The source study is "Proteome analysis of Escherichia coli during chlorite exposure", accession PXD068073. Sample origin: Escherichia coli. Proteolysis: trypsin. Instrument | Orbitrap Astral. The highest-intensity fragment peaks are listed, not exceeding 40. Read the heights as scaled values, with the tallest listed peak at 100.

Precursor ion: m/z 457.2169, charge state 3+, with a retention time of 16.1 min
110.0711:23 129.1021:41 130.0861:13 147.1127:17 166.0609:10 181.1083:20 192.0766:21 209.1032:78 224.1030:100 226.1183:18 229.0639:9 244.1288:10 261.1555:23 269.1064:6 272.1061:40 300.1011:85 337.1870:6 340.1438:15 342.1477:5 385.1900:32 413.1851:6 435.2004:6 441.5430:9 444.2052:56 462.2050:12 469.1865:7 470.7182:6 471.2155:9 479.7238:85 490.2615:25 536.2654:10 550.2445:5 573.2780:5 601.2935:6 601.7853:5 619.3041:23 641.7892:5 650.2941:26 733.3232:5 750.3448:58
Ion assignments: none
What it could be: no peptide assigned
Observed mass: 1368.629 Da